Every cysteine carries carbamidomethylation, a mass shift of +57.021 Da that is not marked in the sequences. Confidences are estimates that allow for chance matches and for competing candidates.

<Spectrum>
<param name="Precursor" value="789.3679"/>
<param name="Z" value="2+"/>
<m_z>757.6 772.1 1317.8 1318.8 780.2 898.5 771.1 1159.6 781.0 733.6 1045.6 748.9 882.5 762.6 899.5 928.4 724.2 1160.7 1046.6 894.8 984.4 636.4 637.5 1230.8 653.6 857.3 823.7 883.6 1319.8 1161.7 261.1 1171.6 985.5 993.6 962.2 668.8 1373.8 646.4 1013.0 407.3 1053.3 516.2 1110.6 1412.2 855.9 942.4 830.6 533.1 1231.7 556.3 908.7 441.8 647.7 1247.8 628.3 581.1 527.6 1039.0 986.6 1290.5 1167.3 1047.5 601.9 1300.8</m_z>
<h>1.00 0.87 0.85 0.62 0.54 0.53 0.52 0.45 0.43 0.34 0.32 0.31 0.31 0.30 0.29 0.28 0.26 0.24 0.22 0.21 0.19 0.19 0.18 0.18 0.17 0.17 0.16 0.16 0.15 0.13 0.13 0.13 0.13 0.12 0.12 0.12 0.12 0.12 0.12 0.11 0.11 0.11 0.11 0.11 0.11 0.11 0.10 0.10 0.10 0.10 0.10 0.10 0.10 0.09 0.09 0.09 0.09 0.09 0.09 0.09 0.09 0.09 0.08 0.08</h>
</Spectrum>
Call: IM(+15.99)SANFDFNDFLK
Estimated confidence: 99%
Mods: oxidation on M2
Monoisotopic mass: 1576.7232 Da
Intensity explained: 37%
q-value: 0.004
Observed mass: 1576.721 Da
Interpreted peaks:
261.1: b2
407.3: y3
516.2: b5-NH3
636.4: y5
780.2: precursor-H2O++
898.5: y7
899.5: y7 M+1
942.4: b8
1045.6: y8
1046.6: y8 M+1
1159.6: y9
1160.7: y9 M+1
1171.6: b10
1230.8: y10
1231.7: y10 M+1
1300.8: b11-H2O or y11-NH3
1317.8: y11
1318.8: y11 M+1

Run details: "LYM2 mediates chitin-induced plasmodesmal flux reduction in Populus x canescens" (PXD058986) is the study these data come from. Source species: Populus tremula x Populus alba. Experimental condition: strain: INRA 717-1B4; material: leaf; extract: chitin bead affinity pull-down, SDS-PAGE gel slice in-gel tryptic digest. The digest was prepared with trypsin. Instrument | LTQ Orbitrap Velos. Fragment masses are of low resolution, good to about 0.5 m/z.